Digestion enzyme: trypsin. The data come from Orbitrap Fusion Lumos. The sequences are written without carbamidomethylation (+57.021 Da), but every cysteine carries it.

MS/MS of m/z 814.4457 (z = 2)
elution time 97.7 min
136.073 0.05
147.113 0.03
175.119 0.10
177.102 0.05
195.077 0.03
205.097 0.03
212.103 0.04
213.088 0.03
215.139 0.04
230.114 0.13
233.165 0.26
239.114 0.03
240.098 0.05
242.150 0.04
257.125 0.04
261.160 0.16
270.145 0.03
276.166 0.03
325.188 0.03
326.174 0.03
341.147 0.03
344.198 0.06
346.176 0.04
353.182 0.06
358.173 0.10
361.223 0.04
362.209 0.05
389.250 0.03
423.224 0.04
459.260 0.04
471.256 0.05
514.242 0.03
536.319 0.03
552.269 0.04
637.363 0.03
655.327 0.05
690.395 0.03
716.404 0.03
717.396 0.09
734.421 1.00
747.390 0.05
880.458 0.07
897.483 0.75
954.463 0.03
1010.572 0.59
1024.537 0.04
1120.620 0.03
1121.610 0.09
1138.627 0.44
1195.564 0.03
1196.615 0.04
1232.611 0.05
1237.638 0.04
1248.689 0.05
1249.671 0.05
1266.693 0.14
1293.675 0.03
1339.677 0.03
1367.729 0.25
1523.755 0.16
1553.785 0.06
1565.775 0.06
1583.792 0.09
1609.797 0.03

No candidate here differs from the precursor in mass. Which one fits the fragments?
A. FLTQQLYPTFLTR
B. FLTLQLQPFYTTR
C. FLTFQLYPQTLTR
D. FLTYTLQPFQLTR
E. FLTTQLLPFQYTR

A: FLTQQLYPTFLTR.

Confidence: confident, 99%
Matched peaks:
734.421: y6+
897.483: y7+
1010.572: y8+
1138.627: y9+
233.165: a2+
1367.729: y11+
261.160: b2+
1266.693: y10+
230.114: TQ internal
358.173: TQQ internal
175.119: y1+
1121.610: y9-NH3+
717.396: y6-NH3+
880.458: y7-NH3+
344.198: b3-H2O+
1249.671: y10-NH3+
362.209: b3+
471.256: LTQQ internal
257.125: QQ internal
346.176: PTF internal
212.103: TQ-H2O internal
215.139: LT internal
242.150: QL internal
459.260: PTFL internal
716.404: y6-H2O+
389.250: y3+
1120.620: y9-H2O+
637.363: y5+
276.166: y2+
536.319: y4+